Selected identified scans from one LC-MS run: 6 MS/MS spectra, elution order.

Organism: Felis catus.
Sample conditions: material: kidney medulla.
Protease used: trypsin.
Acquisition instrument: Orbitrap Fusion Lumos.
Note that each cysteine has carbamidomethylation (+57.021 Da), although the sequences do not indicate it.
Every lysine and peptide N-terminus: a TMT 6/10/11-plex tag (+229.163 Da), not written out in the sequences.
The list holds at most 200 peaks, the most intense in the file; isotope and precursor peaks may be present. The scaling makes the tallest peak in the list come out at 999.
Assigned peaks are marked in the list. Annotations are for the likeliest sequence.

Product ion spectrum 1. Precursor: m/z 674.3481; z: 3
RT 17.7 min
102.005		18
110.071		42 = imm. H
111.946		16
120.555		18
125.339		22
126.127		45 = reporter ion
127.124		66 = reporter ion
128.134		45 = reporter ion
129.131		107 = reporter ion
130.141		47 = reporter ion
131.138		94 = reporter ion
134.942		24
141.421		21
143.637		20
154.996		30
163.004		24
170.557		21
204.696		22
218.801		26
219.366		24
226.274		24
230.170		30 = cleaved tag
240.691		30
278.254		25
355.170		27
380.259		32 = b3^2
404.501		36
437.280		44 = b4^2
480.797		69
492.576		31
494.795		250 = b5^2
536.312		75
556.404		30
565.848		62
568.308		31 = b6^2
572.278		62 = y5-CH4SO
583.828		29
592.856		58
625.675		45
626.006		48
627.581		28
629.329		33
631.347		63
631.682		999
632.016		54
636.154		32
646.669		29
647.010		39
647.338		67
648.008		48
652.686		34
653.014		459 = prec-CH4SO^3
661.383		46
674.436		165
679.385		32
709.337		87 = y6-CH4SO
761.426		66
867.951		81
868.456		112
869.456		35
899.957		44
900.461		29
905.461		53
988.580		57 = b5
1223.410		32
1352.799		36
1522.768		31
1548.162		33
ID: KTANDM(ox)IHAENM(ox)R (90%)

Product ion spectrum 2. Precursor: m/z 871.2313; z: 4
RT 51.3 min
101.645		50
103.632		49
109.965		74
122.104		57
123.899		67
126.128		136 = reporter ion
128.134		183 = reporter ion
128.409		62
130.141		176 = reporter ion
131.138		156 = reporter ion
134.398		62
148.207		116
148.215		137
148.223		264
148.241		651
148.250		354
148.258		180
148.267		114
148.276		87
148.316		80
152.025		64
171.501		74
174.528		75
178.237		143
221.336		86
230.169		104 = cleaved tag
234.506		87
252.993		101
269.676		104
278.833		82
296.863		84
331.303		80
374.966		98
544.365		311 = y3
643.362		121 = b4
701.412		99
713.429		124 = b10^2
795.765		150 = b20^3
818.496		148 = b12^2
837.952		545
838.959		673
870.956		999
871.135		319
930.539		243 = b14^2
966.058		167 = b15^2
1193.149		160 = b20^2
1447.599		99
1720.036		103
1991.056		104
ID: GDIQPSAAVKPLSHAPGNGEPEAQQPAK (90%)

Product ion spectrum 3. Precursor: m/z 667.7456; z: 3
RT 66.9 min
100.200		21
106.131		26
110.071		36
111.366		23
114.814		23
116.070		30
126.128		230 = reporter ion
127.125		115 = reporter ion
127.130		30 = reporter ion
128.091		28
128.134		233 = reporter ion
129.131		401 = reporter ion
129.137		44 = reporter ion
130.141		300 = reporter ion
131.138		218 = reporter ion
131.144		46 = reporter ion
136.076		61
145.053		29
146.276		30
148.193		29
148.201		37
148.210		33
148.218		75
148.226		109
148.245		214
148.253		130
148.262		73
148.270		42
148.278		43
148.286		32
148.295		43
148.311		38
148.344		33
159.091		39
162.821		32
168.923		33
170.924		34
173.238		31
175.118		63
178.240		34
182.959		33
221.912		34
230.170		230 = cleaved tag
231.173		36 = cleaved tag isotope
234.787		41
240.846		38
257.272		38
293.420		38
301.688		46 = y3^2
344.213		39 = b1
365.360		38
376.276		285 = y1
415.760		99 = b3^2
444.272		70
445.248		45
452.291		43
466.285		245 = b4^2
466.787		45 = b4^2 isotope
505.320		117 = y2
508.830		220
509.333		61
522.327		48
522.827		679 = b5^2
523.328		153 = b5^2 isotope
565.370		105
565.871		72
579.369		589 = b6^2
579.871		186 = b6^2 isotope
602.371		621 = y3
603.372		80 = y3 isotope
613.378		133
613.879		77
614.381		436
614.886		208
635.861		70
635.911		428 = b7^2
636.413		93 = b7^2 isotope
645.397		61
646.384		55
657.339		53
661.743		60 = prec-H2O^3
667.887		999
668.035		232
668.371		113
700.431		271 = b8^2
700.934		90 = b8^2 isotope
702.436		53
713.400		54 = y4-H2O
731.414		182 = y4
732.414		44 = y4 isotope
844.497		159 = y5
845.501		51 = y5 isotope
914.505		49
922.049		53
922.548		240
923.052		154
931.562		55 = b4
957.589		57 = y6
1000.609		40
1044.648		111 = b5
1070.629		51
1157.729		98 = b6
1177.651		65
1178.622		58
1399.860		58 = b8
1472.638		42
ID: NKETLIIEPEK (99%)

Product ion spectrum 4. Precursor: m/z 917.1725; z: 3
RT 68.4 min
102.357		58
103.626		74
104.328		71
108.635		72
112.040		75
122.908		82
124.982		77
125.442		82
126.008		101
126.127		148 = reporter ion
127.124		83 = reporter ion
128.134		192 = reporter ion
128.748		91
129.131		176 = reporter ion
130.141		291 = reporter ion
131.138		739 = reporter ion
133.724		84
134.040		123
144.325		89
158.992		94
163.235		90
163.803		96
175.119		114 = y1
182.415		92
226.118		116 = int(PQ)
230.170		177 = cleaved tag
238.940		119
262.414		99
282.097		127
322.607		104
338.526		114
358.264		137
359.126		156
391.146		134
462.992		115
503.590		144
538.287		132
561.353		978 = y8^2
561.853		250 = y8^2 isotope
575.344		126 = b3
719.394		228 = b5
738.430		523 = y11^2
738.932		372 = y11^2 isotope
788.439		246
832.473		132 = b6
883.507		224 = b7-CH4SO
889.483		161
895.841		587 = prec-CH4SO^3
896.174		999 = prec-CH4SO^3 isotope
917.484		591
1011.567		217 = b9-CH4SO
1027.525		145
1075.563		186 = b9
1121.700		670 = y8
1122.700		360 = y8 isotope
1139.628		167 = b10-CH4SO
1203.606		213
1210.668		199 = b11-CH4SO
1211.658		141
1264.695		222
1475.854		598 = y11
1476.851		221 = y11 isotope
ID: M(ox)VVSGLDGAQAPQEPPKQGLPR (90%)

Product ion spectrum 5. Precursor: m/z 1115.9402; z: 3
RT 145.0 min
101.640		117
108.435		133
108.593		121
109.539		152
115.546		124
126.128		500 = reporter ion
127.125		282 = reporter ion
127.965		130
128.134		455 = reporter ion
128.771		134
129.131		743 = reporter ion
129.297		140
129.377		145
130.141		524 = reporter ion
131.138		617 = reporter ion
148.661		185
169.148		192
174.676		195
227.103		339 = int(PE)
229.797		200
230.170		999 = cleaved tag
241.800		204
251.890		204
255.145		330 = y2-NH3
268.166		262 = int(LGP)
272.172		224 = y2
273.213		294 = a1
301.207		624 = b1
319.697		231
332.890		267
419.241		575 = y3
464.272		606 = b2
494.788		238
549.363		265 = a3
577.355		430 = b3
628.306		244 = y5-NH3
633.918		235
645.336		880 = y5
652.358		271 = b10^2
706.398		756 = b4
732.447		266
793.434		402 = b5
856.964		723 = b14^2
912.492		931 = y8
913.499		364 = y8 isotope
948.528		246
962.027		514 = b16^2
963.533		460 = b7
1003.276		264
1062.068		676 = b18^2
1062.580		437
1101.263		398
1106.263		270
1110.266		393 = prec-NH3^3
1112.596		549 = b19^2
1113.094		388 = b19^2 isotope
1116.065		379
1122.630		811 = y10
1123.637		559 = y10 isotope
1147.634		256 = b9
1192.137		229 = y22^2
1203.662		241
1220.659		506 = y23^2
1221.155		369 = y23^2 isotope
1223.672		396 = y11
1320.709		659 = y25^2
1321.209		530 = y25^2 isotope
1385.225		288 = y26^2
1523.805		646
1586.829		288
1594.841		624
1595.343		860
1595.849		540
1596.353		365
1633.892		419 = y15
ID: AYLESLGPSRPSPQPLAETPIPGLPEFPR (99%)

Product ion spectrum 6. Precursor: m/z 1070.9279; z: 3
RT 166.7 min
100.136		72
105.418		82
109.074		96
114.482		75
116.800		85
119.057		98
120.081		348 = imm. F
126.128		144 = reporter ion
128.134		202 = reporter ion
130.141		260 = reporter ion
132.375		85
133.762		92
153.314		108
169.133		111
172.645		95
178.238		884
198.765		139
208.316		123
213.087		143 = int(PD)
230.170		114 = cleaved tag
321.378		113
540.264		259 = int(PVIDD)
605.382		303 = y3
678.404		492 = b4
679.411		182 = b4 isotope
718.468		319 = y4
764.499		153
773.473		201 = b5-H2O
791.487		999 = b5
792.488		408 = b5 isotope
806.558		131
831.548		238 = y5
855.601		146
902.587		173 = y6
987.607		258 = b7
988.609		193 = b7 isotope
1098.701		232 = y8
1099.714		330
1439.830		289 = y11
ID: LTFSIPVIDDFFFPDEPVALLTQK (90%)